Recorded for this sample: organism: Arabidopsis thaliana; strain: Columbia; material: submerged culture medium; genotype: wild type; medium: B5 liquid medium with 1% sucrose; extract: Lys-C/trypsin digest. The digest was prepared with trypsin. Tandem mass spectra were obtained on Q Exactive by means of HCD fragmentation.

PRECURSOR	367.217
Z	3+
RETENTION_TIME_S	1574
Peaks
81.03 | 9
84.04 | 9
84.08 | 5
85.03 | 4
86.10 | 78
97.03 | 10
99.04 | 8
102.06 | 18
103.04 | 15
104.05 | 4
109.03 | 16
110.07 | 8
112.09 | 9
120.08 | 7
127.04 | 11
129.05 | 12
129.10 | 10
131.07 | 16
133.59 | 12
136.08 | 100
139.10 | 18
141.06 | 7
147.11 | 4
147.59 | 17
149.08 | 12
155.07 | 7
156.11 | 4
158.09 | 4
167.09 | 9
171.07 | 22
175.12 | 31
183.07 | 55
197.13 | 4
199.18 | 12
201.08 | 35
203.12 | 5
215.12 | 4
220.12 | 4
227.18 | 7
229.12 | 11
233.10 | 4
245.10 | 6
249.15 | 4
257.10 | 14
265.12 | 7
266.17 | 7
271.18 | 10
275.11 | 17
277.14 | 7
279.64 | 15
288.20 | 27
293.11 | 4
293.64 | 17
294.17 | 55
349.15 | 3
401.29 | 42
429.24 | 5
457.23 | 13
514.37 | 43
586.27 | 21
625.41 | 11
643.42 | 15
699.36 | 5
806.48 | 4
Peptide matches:
1. RHYELLIR [weak]
2. RHYELLLR [weak]
The sequence fits with Ile and with Leu.
Observed mass: 1098.629 Da
Peak labels for the first candidate:
84.04	imm(E-H2O)
86.10	imm(L/I)
102.06	imm(E)
110.07	imm(H)
112.09	imm(R-NH3)
136.08	imm(Y)
147.59	b2 2+
158.09	y1-NH3
175.12	y1
199.18	internal LL-CO
220.12	b3-H2O 2+
227.18	internal LL
229.12	b3 2+
265.12	internal YE-CO
266.17	a2
271.18	y2-NH3
277.14	b2-NH3
288.20	y2
293.11	internal YE
293.64	b4 2+
294.17	b2
401.29	y3
429.24	a3
457.23	b3
514.37	y4
586.27	b4
625.41	y5-H2O
643.42	y5
699.36	b5
806.48	y6